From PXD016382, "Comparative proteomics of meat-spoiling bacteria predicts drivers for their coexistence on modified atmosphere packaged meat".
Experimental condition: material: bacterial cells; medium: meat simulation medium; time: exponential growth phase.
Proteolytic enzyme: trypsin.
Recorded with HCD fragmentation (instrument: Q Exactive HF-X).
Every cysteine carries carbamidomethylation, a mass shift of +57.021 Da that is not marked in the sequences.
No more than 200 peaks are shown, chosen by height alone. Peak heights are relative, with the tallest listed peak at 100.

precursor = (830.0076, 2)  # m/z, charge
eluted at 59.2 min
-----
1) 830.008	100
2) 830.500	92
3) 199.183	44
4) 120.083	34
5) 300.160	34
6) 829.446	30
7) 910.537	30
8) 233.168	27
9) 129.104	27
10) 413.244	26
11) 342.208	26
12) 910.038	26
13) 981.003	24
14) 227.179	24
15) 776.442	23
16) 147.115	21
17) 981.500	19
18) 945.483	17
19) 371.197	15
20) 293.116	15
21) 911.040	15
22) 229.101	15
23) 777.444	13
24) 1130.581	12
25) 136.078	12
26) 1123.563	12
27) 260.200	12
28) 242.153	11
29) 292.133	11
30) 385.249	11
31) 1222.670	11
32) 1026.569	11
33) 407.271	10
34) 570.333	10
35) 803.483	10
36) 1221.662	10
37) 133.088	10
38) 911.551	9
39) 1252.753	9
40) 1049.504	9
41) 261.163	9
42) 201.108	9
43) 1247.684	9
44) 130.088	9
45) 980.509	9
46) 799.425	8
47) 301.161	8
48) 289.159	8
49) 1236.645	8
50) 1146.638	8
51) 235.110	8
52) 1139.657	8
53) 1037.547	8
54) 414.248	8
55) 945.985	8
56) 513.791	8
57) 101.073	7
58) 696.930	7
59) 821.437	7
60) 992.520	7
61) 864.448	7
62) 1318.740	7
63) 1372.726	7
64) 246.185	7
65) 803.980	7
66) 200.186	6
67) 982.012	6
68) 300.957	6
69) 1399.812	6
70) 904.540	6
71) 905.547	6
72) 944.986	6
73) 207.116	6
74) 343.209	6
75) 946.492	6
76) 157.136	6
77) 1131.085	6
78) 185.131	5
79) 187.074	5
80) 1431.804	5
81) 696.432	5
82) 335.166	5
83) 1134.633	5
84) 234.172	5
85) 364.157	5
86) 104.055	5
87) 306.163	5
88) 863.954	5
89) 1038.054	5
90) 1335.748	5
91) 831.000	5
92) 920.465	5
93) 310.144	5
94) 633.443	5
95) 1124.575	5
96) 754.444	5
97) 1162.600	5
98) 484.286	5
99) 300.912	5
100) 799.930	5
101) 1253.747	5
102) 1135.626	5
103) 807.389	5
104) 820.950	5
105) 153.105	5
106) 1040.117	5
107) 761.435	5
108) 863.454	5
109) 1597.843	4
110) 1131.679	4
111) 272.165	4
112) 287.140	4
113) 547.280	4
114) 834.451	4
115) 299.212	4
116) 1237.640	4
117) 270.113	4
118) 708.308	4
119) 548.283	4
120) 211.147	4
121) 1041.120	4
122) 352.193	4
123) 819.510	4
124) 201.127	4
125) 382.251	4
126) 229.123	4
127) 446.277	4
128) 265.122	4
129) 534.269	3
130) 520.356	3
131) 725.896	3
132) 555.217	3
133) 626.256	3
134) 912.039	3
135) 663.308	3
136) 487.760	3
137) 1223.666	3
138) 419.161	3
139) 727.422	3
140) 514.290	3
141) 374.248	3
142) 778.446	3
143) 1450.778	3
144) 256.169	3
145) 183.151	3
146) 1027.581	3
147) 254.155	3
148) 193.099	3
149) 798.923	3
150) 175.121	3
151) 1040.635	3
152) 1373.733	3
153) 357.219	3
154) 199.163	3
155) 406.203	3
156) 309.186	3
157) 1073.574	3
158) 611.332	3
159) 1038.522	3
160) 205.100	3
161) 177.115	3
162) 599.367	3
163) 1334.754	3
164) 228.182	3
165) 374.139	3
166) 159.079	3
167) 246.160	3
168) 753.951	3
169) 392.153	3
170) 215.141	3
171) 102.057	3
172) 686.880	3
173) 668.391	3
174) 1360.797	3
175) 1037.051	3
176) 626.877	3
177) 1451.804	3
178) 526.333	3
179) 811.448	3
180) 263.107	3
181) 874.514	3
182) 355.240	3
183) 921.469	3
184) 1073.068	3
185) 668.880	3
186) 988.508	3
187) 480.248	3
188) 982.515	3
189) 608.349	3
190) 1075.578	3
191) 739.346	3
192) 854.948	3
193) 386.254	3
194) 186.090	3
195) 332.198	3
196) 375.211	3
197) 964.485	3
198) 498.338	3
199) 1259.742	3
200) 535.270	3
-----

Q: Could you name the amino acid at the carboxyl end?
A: K, that is, lysine.

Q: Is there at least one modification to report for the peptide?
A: No modification to report.

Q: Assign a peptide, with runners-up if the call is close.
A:
#1 KGLTQAQLADLLFLK 0.99

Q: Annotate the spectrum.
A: Q immonium at 101.073 | F immonium at 120.083 | y1-H2O at 129.104 | y1-NH3 at 130.088 | y1 at 147.115 | y2 at 260.200 | b3 at 299.212 | b4-H2O at 382.251 | y3 at 407.271 | b10^2 at 513.791 | b10^2 isotope at 514.290 | y4 at 520.356 | b11^2 at 570.333 | b12^2 at 626.877 | y5 at 633.443 | b7 at 727.422 | y7 at 819.510 | prec^2 at 830.008 | b10 at 1026.569 | b10 isotope at 1027.581 | b11 at 1139.657 | b12 at 1252.753 | b12 isotope at 1253.747 | y11 at 1259.742 | y12 at 1360.797 | b13 at 1399.812

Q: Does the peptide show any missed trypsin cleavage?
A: 1 left uncut: after K1.

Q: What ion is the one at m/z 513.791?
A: The peak at m/z 513.791 is the ion b10^2, which here means the first 10 residues (KGLTQAQLAD), charge 2+.

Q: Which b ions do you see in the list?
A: b3, b7, b10, b11, b12 and b13.